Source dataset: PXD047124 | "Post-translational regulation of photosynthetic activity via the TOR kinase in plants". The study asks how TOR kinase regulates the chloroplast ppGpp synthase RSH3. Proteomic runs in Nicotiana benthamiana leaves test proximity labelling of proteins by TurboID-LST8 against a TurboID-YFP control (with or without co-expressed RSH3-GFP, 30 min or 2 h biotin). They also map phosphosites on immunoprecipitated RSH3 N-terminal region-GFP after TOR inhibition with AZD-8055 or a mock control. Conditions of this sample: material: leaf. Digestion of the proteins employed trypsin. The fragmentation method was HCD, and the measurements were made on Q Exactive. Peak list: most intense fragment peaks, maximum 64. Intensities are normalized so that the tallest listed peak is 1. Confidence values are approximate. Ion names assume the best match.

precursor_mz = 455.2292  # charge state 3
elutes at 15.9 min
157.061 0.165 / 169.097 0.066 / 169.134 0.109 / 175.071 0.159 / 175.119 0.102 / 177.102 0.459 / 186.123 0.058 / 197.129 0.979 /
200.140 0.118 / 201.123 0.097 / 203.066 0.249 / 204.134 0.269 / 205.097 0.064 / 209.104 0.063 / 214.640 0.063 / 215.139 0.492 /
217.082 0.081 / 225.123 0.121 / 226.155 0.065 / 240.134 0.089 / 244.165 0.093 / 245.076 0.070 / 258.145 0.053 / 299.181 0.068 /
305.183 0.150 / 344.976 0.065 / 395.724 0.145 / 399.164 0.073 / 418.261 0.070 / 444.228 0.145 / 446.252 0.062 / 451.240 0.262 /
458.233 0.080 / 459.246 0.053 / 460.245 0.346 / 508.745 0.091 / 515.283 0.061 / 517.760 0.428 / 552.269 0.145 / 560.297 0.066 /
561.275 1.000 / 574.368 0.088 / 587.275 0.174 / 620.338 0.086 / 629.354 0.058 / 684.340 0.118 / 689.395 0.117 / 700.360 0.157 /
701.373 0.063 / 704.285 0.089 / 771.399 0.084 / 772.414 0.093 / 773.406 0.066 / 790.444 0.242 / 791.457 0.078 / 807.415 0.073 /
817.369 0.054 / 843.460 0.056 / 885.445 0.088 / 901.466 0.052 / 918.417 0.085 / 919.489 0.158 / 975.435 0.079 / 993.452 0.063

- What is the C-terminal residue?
  Lysine (K).

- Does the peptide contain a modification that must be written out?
  The answer is no.

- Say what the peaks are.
  561.28: y10 2+ | 215.14: a2 | 517.76: y9 2+ | 460.25: y8 2+ | 204.13: y2 | 451.24: y8-H2O 2+ | 203.07: internal-SD | 790.44: y7 | 175.07: internal-SD-CO | 919.49: y8 | 305.18: y3 | 395.72: y7 2+ | 552.27: y10-H2O 2+ | 225.12: b2-H2O | 689.40: y6 | 201.12: y4-NH3 2+ | 574.37: y5 | 217.08: internal-TD | 245.08: internal-DE | 186.12: y2-H2O | 901.47: y8-H2O

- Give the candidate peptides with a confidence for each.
    EISDETDRITGK (near certain)
Probably mixed in: GFGSENALESHSK/3 at m/z 454.88, with 205.10: b2 | 458.23: y4 | 587.28: y5 | 700.36: y6 | 771.40: y7 | 885.45: y8